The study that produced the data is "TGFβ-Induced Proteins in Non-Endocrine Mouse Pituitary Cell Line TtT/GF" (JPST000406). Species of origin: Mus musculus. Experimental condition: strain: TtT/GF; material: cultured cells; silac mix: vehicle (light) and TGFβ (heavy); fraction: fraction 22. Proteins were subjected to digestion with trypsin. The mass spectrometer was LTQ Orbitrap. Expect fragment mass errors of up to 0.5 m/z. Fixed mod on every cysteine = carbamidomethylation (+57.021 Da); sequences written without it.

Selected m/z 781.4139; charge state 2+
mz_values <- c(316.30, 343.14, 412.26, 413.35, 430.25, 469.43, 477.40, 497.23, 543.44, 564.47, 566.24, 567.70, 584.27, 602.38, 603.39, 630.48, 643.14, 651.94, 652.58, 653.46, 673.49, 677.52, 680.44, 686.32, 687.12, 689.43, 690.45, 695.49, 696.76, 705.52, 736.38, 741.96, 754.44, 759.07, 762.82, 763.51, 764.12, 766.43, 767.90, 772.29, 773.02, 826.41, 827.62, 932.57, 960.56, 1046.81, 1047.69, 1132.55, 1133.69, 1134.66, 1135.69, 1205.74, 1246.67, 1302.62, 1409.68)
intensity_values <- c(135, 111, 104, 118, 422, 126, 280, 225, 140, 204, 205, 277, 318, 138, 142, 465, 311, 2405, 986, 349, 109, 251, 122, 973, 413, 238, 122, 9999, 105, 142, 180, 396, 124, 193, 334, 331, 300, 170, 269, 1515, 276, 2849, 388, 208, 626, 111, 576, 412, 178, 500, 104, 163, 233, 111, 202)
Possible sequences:
  GDSPASSK[Label:13C(6)]PVSINYK[Label:13C(6)] 0.99
Chemical formula: C55[13C]12H108N18O24 | Calculated monoisotopic mass: 1560.8186 Da | Matched intensity: 73% | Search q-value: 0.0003 | Species: Mus musculus
Peak identities: 430.25 y3, 497.23 b6-H2O, 584.27 b7-H2O, 630.48 y5, 651.94 y12++, 686.32 y13-H2O++, 695.49 y13++, 736.38 b8, 772.29 precursor-H2O++, 826.41 y7, 932.57 b10, 960.56 y8, 1047.69 y9, 1132.55 b12, 1133.69 b12 isotope, 1134.66 y10, 1135.69 y10 isotope, 1246.67 b13, 1409.68 b14